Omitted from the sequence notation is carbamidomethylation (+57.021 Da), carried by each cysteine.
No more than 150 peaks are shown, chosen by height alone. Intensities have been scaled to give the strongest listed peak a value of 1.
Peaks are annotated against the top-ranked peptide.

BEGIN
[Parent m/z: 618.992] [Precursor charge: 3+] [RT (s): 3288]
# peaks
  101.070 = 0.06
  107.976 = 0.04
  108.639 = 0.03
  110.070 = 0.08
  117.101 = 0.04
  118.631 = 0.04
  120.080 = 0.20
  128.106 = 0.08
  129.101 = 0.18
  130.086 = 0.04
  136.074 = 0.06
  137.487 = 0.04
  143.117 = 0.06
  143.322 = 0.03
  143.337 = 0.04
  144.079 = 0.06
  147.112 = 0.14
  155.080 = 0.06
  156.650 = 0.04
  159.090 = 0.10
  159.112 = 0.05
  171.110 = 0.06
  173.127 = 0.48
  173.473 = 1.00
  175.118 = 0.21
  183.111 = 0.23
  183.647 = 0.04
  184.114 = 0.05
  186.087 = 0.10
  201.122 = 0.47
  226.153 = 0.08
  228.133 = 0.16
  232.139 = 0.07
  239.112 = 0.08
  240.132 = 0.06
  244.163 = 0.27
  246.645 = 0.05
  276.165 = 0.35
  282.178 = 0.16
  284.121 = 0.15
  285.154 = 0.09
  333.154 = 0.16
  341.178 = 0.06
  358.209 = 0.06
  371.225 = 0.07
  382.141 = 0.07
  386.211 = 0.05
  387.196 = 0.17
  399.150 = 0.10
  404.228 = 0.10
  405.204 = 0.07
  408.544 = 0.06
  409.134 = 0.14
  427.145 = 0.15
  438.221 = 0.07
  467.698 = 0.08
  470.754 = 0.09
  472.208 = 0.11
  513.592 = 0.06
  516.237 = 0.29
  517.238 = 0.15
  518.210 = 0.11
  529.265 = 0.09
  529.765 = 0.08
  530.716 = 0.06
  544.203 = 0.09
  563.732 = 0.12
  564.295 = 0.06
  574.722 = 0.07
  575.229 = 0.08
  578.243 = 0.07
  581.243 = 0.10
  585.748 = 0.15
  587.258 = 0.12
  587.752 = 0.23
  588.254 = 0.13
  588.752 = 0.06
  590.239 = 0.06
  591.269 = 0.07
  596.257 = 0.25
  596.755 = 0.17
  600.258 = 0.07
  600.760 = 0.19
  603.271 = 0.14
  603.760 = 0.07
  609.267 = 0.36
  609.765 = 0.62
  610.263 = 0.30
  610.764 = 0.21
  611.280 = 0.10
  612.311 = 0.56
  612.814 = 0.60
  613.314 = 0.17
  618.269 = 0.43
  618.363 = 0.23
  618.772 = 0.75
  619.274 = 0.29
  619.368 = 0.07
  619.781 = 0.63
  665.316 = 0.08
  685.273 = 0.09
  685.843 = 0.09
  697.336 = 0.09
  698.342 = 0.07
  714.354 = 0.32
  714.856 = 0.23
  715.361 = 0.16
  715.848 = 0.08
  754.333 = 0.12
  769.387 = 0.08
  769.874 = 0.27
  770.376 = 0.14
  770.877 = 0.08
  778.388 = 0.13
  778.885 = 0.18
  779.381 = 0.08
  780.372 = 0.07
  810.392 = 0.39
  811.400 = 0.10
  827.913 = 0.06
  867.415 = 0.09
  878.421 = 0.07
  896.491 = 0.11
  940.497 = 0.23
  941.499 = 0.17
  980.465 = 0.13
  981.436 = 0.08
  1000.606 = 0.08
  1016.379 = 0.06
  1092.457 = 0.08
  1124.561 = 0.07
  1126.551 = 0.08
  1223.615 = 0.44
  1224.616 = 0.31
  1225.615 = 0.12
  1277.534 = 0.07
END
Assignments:
101.070 imm. Q
120.080 imm. F
129.101 y1-H2O
130.086 y1-NH3
147.112 y1
173.127 a2
183.111 b2-H2O
184.114 b2-H2O 13C
201.122 b2
226.153 y2-H2O
244.163 y2
282.178 b3-H2O
284.121 int(PGE)
285.154 int(VQG)
333.154 int(QGF)
341.178 y3-NH3
358.209 y3
371.225 int(KEL)
399.150 int(GEPD)
470.754 y8^2
612.311 y11^2
612.814 y11^2 13C
613.314 y11^2 13C2
685.843 y12^2
714.354 y13^2
714.856 y13^2 13C
715.361 y13^2 13C2
769.387 b8-NH3
769.874 y14-NH3^2
770.376 y14-NH3^2 13C
770.877 y14-NH3^2 13C2
778.388 y14^2
778.885 y14^2 13C
779.381 y14^2 13C2
827.913 y15^2
940.497 y8
941.499 y8 13C
1126.551 y10
1223.615 y11
1224.616 y11 13C
1225.615 y11 13C2
First choice: VTVQGFPGEPDKELNPK
Probability correct: 99%
Molecular formula: C83H131N21O27
Observed mass: 1853.954 Da

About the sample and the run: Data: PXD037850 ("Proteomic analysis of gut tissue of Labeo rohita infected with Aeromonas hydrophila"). Source species: Labeo rohita. Sample conditions: material: intestine tissue; treatment: vehicle (PBS injection); time: 48 hours post infection. Digestion was done with trypsin. Which instrument and fragmentation? Orbitrap Fusion and HCD.